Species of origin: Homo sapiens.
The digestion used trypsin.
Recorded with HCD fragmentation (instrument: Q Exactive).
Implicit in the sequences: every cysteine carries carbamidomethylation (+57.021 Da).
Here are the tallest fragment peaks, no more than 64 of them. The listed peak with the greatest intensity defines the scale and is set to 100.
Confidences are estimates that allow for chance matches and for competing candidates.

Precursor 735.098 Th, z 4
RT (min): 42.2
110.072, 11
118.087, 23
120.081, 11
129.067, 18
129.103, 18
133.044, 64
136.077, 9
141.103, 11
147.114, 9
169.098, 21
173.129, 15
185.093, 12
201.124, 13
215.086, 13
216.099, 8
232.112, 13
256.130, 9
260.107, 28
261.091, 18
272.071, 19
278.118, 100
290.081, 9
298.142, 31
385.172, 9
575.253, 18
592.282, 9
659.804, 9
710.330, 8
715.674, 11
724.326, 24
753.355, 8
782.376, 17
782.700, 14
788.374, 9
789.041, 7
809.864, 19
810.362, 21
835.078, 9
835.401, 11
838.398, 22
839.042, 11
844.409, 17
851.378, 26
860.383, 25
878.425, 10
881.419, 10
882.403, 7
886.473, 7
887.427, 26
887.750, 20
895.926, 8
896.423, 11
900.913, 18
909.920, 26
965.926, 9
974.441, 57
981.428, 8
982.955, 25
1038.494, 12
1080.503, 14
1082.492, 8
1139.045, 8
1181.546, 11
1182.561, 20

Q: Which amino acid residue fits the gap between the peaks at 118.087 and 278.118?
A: Gap 160.031: cysteine (C) with carbamidomethylation, residue mass 160.031.

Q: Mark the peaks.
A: 118.087 y(1) +V, 278.118 y(2) +C, 575.253 y(5) +PAE, 782.700 y(21) 3+, 592.282 b(5), 981.428 b(8) +TCQ, 1080.503 b(9) +V, 1181.546 b(10) +T, 659.804 b(11) 2+ +H, 724.326 b(12) 2+ +E, 809.864 b(14) 2+ +GN, 860.383 b(15) 2+ +T, 909.920 b(16) 2+ +V, 974.441 b(17) 2+ +E, 1038.494 b(18) 2+ +K, 788.374 b(21) 3+ +SLS, 844.409 b(23) 3+ +PA, 887.427 b(24) 3+ +E, 260.107 y(2)-H2O, 851.378 b(15)-H2O 2+, 900.913 b(16)-H2O 2+, 965.926 b(17)-NH3 2+, 141.103 int PA-CO, 169.098 int PA, 173.129 int VT-CO, 185.093 int SP, 201.124 int VT, 216.099 int NT, 256.130 int SPA, 272.071 int EC-H2O, 290.081 int EC, 298.142 int PAE, 385.172 int SPAE, 110.072 immonium H, 120.081 immonium F, 133.044 immonium C(cam), 810.362 b(14) 2+ 13C

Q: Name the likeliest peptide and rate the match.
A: SRNSFTCQVTHEGNTVEKSLSPAECV
Estimated probability: 99%

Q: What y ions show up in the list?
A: y1, y2, y5 and y21.

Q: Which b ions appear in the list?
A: b5, b8, b9, b10, b11, b12, b14, b15, b16, b17, b18, b21, b23 and b24.

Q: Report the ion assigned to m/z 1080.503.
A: m/z 1080.503 = b(9); the first 9 residues (SRNSFTCQV), charge 1+.